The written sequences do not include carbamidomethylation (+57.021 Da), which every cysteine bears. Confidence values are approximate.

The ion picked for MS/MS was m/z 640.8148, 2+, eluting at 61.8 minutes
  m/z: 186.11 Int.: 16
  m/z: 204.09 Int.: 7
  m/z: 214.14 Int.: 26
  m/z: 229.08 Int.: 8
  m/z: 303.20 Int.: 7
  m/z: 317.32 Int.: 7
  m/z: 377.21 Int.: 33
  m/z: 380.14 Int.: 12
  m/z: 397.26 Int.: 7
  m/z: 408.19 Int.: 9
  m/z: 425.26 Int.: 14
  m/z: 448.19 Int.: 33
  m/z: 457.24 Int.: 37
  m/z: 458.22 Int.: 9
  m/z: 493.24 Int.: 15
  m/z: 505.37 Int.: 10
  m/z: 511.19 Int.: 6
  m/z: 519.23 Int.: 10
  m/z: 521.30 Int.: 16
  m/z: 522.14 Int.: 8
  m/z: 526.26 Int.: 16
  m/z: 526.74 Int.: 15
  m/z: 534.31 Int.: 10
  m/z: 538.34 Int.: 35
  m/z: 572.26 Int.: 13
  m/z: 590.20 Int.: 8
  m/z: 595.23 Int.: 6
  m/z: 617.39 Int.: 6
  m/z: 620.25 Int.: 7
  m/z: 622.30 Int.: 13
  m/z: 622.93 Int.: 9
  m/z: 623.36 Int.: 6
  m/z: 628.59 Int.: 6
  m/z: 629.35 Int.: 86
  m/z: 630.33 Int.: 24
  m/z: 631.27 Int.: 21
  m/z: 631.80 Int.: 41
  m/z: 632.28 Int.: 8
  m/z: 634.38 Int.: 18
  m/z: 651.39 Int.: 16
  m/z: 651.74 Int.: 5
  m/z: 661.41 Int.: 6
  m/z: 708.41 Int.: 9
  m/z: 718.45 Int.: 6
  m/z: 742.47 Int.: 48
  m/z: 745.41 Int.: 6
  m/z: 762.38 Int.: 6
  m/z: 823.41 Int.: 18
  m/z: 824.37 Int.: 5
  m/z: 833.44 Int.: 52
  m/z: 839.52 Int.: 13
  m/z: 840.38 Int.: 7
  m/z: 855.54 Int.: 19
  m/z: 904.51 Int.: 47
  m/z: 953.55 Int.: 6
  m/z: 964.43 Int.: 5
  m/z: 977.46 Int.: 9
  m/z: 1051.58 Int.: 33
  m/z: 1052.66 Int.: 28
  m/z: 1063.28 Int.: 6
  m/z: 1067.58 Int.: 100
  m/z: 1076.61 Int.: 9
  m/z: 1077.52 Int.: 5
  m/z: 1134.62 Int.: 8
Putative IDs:
1) NVYAGDAAAMVAK: 99%
Mods: none; Calculated monoisotopic mass: 1279.6231 Da; Intensity explained: 38%; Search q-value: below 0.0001; Precursor neutral mass: 1279.615 Da; Order not fixed by the main ion series: N1-V2, A9-M10, V11-A12
Fragment matches:
  m/z: 186.11 Int.: 16 a2
  m/z: 204.09 Int.: 7 unknown
  m/z: 214.14 Int.: 26 b2
  m/z: 229.08 Int.: 8 unknown
  m/z: 303.20 Int.: 7 unknown
  m/z: 317.32 Int.: 7 y3
  m/z: 377.21 Int.: 33 b3
  m/z: 380.14 Int.: 12 unknown
  m/z: 397.26 Int.: 7 unknown
  m/z: 408.19 Int.: 9 unknown
  m/z: 425.26 Int.: 14 unknown
  m/z: 448.19 Int.: 33 b4 or y4
  m/z: 457.24 Int.: 37 unknown
  m/z: 458.22 Int.: 9 unknown
  m/z: 493.24 Int.: 15 unknown
  m/z: 505.37 Int.: 10 b5
  m/z: 511.19 Int.: 6 unknown
  m/z: 519.23 Int.: 10 y5
  m/z: 521.30 Int.: 16 unknown
  m/z: 522.14 Int.: 8 unknown
  m/z: 526.26 Int.: 16 unknown
  m/z: 526.74 Int.: 15 unknown
  m/z: 534.31 Int.: 10 y11(2+)
  m/z: 538.34 Int.: 35 unknown
  m/z: 572.26 Int.: 13 unknown
  m/z: 590.20 Int.: 8 unknown
  m/z: 595.23 Int.: 6 unknown
  m/z: 617.39 Int.: 6 unknown
  m/z: 620.25 Int.: 7 b6
  m/z: 622.30 Int.: 13 unknown
  m/z: 622.93 Int.: 9 unknown
  m/z: 623.36 Int.: 6 unknown
  m/z: 628.59 Int.: 6 unknown
  m/z: 629.35 Int.: 86 unknown
  m/z: 630.33 Int.: 24 unknown
  m/z: 631.27 Int.: 21 unknown
  m/z: 631.80 Int.: 41 prec-H2O(2+)
  m/z: 632.28 Int.: 8 unknown
  m/z: 634.38 Int.: 18 unknown
  m/z: 651.39 Int.: 16 unknown
  m/z: 651.74 Int.: 5 unknown
  m/z: 661.41 Int.: 6 y7
  m/z: 708.41 Int.: 9 unknown
  m/z: 718.45 Int.: 6 unknown
  m/z: 742.47 Int.: 48 unknown
  m/z: 745.41 Int.: 6 b8-NH3
  m/z: 762.38 Int.: 6 b8
  m/z: 823.41 Int.: 18 unknown
  m/z: 824.37 Int.: 5 unknown
  m/z: 833.44 Int.: 52 y9
  m/z: 839.52 Int.: 13 unknown
  m/z: 840.38 Int.: 7 unknown
  m/z: 855.54 Int.: 19 unknown
  m/z: 904.51 Int.: 47 y10
  m/z: 953.55 Int.: 6 unknown
  m/z: 964.43 Int.: 5 b10
  m/z: 977.46 Int.: 9 unknown
  m/z: 1051.58 Int.: 33 unknown
  m/z: 1052.66 Int.: 28 unknown
  m/z: 1063.28 Int.: 6 unknown
  m/z: 1067.58 Int.: 100 y11
  m/z: 1076.61 Int.: 9 unknown
  m/z: 1077.52 Int.: 5 unknown
  m/z: 1134.62 Int.: 8 b12

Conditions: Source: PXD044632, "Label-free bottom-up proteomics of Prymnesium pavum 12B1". This sample is of Prymnesium parvum origin. Conditions of this sample: strain: 12B1; material: lyophilized cell pellet; extract: tryptic peptides (urea/SDS lysate). The peptides result from digestion with trypsin. Note that the data were acquired on Orbitrap Fusion with CID fragmentation. Fragment masses are of low resolution, good to about 0.5 m/z.